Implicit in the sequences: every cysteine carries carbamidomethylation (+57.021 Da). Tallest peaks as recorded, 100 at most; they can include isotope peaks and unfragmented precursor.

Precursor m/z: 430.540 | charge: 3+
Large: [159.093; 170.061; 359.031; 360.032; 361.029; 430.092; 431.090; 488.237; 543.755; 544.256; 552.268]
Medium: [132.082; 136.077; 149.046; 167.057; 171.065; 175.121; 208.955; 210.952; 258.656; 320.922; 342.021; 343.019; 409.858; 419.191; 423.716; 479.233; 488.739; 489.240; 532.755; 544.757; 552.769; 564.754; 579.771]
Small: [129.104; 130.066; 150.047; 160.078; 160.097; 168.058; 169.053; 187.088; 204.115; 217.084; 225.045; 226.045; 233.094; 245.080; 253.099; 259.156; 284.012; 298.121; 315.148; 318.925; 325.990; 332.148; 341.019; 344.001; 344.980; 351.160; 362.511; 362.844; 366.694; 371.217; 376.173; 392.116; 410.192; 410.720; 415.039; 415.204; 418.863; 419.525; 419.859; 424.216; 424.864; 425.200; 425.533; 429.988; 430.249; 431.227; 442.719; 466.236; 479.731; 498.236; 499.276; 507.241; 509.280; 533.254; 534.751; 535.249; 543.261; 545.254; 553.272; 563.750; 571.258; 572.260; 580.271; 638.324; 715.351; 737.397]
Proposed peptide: WQENSEQGRR
ID confidence: 99%
Theoretical neutral mass: 1288.5909 Da
Cleavages seen: 6 of 9
Protein: Tumor necrosis factor alpha-induced protein 3 (TNFAIP3, P21580)
Species: Homo sapiens
Measured neutral mass: 1288.598 Da
Order not fixed by the main ion series: S5-E6, Q7-R9
Marked peaks: 175.121 is y1, 258.656 is y4++, 366.694 is y6++, 423.716 is y7++, 488.237 is y8++, 552.268 is y9++, 315.148 is b2, 371.217 is y3-NH3, 499.276 is y4-NH3, 715.351 is y6-NH3, 415.204 is y7-NH3++, 479.233 is y8-H2O++, 543.261 is y9-H2O++, 543.755 is y9-NH3++, 298.121 is b2-NH3, 424.864 is prec-NH3+++, 159.093 is imm(W), 160.097 is imm(W) 13C, 259.156 is y4++ 13C, 424.216 is y7++ 13C, 425.200 is prec-NH3+++ 13C, 425.533 is prec-NH3+++ 13C2, 479.731 is y8-H2O++ 13C, 488.739 is y8++ 13C, 489.240 is y8++ 13C2, 544.256 is y9-NH3++ 13C, 544.757 is y9-NH3++ 13C2, 545.254 is y9-NH3++ 13C3, 552.769 is y9++ 13C, 553.272 is y9++ 13C2

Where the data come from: Organism of origin: Homo sapiens. Proteolytic enzyme: trypsin. These are HCD spectra.